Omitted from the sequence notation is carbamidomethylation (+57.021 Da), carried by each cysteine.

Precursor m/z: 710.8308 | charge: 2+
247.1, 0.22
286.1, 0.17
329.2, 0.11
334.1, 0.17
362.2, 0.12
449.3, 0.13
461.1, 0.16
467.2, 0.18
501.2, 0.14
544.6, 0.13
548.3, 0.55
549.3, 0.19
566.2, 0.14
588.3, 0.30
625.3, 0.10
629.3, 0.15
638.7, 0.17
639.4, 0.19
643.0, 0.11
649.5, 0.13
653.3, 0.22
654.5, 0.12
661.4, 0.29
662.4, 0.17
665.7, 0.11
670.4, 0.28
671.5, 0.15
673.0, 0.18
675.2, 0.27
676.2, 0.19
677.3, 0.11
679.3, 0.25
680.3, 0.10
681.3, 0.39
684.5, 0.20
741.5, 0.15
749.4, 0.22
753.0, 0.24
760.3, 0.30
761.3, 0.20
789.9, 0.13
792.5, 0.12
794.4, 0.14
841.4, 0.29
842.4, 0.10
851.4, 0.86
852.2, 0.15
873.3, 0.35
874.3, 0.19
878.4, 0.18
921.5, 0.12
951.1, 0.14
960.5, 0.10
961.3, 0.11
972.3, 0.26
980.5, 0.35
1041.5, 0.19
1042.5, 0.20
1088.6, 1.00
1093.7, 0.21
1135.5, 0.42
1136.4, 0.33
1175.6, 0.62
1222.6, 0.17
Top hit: (+27.99)-EVDEQMLSVQSK
P(correct): 35%
Other candidates: none
Precursor neutral mass: 1419.647 Da
Explained peaks: 362.2 -> y3 +QSK, 461.1 -> y4 +V, 548.3 -> y5 +S, 661.4 -> y6 +L, 792.5 -> y7 +M, 501.2 -> b4, 629.3 -> b5 +Q, 760.3 -> b6 +M, 873.3 -> b7 +L, 960.5 -> b8 +S, 1041.5 -> b9-18, 1042.5 -> b9-17, 549.3 -> y5 iso1, 874.3 -> b7 iso1

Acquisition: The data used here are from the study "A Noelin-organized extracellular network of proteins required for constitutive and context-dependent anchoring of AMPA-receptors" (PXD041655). The study's record names Mus musculus and Rattus norvegicus. Sample details: method: Orbitrap Elite, nanoLC-MS/MS, CID top-10, positive; genotype: wild type; treatment: affinity purification with anti-GluA1-4 antibody mix. The sample was digested using trypsin. The fragmentation method was CID. Fragment m/z values are accurate only to about 0.5.